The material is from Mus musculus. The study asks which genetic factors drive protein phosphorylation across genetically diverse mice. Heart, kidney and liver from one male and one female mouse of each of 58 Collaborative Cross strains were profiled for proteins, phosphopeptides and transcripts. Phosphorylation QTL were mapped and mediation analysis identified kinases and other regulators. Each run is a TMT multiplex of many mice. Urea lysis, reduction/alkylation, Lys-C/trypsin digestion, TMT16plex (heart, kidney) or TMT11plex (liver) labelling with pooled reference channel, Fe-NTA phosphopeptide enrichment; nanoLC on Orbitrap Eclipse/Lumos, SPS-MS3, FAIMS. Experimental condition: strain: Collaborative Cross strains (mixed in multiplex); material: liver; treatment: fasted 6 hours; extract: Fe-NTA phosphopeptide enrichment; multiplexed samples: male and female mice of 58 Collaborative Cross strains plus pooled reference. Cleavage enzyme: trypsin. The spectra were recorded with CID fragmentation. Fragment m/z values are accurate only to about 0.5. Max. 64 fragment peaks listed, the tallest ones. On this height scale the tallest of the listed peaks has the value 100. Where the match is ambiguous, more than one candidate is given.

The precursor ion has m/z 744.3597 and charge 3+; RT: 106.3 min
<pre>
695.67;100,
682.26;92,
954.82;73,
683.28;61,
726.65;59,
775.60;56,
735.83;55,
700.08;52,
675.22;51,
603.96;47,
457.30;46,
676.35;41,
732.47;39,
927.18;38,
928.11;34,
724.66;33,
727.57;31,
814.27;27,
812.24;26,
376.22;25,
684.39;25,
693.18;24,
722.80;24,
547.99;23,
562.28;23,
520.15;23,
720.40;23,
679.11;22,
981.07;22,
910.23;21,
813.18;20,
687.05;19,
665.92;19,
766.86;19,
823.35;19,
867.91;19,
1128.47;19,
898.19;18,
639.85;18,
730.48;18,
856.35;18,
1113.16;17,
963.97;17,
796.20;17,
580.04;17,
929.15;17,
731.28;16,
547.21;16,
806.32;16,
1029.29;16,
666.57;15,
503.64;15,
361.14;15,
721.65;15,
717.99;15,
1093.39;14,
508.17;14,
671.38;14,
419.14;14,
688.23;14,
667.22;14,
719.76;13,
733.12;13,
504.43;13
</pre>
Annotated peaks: y3 +LMR (419.14) | y4 +T (520.15) | y6 +EY (812.24) | y7 +D (927.18) | y12++ (726.65) | y13++ +P (775.60) | b2 +[+229.1629]-QV (457.30) | b4 +PQ (682.26) | b13++ (856.35) | y7-NH3 (910.23) | b8-H3PO4++ (503.64) | b9-H3PO4++ (547.21) | b10-H3PO4++ (603.96)
Hits:
* [+229.1629]-QVPQPSS[+79.9663]ASLDEYTLMR (tentative, 55%)
* [+229.1629]-QVPQPS[+79.9663]SASLDEYTLMR (speculative, 35%)
* [+229.1629]-QVPQPSSAS[+79.9663]LDEYTLMR (speculative, 10%)
Protein match: Insulin receptor substrate 2 (Irs2, P81122)
Protein positions: 582-598
Organism: Mus musculus